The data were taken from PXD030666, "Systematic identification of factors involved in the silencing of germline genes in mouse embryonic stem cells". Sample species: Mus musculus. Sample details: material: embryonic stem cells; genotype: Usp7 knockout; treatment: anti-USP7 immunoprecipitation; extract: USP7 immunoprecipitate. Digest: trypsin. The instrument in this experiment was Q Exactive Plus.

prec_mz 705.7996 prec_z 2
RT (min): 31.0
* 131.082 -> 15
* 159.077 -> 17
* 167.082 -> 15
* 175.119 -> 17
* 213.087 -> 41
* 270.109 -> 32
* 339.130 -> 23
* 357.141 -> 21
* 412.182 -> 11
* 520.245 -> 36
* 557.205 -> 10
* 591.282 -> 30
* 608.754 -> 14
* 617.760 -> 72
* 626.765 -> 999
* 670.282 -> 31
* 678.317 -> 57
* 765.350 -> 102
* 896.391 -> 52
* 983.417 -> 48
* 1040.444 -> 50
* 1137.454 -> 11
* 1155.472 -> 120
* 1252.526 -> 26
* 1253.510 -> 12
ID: ASPN(+0.98)GSMSSAGNSSR (confident, 99%)
Formula: C52H87N19O25S; Intensity explained: 95%; Backbone bonds with an ion: 11 of 14; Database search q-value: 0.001; Observed mass: 1409.585 Da; Order not fixed by the main ion series: G11-S14
Peaks accounted for: 131.08 -> a2; 159.08 -> b2; 175.12 -> y1; 213.09 -> internal-PN(+0.98); 270.11 -> internal-PN(+0.98)G; 357.14 -> internal-SPN(+0.98)G; 520.25 -> y5; 591.28 -> y6; 617.76 -> y13-H2O++; 626.77 -> y13++; 670.28 -> y14++; 678.32 -> y7; 765.35 -> y8; 896.39 -> y9; 983.42 -> y10; 1040.44 -> y11; 1137.45 -> y12-H2O; 1155.47 -> y12; 1252.53 -> y13